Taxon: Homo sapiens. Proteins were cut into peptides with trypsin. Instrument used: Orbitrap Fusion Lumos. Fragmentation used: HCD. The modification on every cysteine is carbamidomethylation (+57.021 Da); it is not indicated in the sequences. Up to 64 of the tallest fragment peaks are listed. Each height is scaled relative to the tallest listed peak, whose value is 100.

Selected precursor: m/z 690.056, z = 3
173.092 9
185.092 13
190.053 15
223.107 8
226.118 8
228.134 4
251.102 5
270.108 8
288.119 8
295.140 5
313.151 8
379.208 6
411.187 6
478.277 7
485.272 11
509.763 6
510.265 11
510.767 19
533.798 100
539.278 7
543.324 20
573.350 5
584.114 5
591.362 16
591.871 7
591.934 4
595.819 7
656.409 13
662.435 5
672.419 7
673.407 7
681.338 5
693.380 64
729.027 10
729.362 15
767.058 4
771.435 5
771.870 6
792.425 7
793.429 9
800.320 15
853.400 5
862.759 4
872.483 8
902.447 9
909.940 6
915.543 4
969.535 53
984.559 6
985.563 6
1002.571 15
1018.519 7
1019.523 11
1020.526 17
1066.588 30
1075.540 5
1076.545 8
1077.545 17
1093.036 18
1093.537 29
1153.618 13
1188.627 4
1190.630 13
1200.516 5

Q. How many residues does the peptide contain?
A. Residue count: 19.

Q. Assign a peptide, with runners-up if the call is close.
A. {"QLHVLVPQSPPTDLPGLTR": 0.99}

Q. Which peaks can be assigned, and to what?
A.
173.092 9 ?
185.092 13 int. SP
190.053 15 ?
223.107 8 ?
226.118 8 int. PQ
228.134 4 ?
251.102 5 ?
270.108 8 ?
288.119 8 ?
295.140 5 int. PQS-18
313.151 8 int. PQS
379.208 6 b3
411.187 6 int. PPTD
478.277 7 b4
485.272 11 y9(2+)
509.763 6 ?
510.265 11 ?
510.767 19 ?
533.798 100 y10(2+)
539.278 7 ?
543.324 20 y5
573.350 5 b5-18
584.114 5 ?
591.362 16 b5
591.871 7 ?
591.934 4 ?
595.819 7 ?
656.409 13 y6
662.435 5 ?
672.419 7 b6-18
673.407 7 b6-17
681.338 5 ?
693.380 64 ?
729.027 10 ?
729.362 15 ?
767.058 4 ?
771.435 5 y7
771.870 6 ?
792.425 7 ?
793.429 9 ?
800.320 15 ?
853.400 5 ?
862.759 4 ?
872.483 8 y8
902.447 9 ?
909.940 6 ?
915.543 4 b8
969.535 53 y9
984.559 6 b9-18
985.563 6 b9-18 13C
1002.571 15 b9
1018.519 7 ?
1019.523 11 ?
1020.526 17 ?
1066.588 30 y10
1075.540 5 ?
1076.545 8 ?
1077.545 17 ?
1093.036 18 ?
1093.537 29 ?
1153.618 13 y11
1188.627 4 ?
1190.630 13 ?
1200.516 5 ?

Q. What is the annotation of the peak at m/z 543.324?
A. m/z 543.324 represents y5, namely the last 5 residues (PGLTR), charge 1+.

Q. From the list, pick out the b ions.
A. b3, b4, b5, b8 and b9.

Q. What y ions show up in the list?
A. y5, y6, y7, y8, y9, y10 and y11.